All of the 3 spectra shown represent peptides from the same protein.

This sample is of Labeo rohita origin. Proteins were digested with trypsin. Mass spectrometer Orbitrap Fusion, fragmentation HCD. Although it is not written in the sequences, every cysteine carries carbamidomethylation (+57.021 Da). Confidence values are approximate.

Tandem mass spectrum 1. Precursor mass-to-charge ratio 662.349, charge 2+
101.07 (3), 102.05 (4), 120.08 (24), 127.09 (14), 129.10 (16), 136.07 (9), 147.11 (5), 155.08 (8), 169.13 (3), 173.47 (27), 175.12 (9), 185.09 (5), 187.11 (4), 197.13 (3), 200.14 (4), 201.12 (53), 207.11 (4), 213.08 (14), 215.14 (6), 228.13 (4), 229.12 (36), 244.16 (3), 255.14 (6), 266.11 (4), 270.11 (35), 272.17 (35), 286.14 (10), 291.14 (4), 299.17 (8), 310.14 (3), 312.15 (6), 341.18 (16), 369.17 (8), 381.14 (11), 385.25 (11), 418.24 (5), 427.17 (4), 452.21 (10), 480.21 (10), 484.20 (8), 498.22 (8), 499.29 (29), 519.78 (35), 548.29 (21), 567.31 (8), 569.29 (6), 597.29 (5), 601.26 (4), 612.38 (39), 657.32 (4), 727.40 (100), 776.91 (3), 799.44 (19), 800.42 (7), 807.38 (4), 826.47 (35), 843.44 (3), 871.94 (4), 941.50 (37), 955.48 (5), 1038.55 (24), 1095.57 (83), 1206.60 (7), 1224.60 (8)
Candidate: VEGPDVDINLPR 0.99
Assignments: 102.05 = imm E | 127.09 = int(GP-CO) | 155.08 = int(GP) | 175.12 = y1 | 185.09 = int(PD-CO) | 200.14 = int(IN-CO) | 201.12 = a2 | 213.08 = int(PD) | 228.13 = int(IN) | 229.12 = b2 | 255.14 = y2-NH3 | 270.11 = int(GPD) | 272.17 = y2 | 286.14 = b3 | 312.15 = int(PDV) | 369.17 = int(GPDV) | 385.25 = y3 | 480.21 = b5-H2O | 498.22 = b5 | 499.29 = y4 | 519.78 = y9^2+ | 548.29 = y10^2+ | 569.29 = a6 | 597.29 = b6 | 612.38 = y5 | 727.40 = y6 | 807.38 = b8-H2O | 826.47 = y7 | 941.50 = y8 | 1038.55 = y9 | 1095.57 = y10 | 1206.60 = y11-H2O

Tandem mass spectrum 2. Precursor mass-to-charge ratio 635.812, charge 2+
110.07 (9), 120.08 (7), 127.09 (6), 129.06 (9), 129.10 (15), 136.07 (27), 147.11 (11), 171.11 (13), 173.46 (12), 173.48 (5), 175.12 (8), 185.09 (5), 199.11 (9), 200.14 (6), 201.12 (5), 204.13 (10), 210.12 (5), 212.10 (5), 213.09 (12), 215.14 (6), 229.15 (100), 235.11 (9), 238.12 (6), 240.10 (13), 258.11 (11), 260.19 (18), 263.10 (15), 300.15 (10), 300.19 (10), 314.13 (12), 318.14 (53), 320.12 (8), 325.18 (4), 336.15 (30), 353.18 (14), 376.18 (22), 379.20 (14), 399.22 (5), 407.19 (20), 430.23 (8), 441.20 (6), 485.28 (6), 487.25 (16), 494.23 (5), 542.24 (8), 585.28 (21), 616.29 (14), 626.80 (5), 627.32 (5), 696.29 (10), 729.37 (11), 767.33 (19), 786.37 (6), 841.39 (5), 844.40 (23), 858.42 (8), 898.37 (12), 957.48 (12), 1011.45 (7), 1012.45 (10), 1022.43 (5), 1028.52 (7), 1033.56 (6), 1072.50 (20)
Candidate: TPDLDIEGPEGK 0.99
Assignments: 129.10 = y1-H2O | 147.11 = y1 | 171.11 = a2 | 199.11 = b2 | 204.13 = y2 | 300.15 = int(IEG) | 314.13 = b3 | 430.23 = y4 | 441.20 = int(PDLD) | 487.25 = y5 | 542.24 = b5 | 585.28 = y11^2+ | 616.29 = y6 | 626.80 = prec-H2O^2+ | 729.37 = y7 | 841.39 = b8 | 844.40 = y8 | 957.48 = y9 | 1072.50 = y10

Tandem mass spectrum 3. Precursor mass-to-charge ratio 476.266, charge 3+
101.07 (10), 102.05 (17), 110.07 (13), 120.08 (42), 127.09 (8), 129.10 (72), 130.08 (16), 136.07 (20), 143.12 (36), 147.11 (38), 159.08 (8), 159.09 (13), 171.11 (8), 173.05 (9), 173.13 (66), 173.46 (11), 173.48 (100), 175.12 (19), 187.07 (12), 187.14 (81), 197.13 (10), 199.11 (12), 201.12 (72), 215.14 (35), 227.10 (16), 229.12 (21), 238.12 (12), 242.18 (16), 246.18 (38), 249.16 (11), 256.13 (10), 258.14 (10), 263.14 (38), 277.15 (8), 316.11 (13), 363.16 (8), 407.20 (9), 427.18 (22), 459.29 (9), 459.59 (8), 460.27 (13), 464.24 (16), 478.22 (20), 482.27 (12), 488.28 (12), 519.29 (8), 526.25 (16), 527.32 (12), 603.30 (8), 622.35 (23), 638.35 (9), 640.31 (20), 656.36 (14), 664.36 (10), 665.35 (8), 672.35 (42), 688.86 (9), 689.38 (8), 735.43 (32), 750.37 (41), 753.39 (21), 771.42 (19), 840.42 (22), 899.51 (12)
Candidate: VEGEIKVPDVDVK 0.99
Assignments: 102.05 = imm E | 129.10 = y1-H2O | 130.08 = y1-NH3 | 147.11 = y1 | 201.12 = a2 | 229.12 = b2 | 246.18 = y2 | 258.14 = a3 | 316.11 = int(EGE) | 427.18 = int(PDVD) | 460.27 = y4 | 526.25 = int(PDVDV) | 638.35 = b6-H2O | 656.36 = b6 | 664.36 = y12^2+ | 672.35 = y6 | 771.42 = y7 | 899.51 = y8

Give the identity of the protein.
Neuroblast differentiation-associated AHNAK isoform X1 (ROHU_014475, A0A498NU79).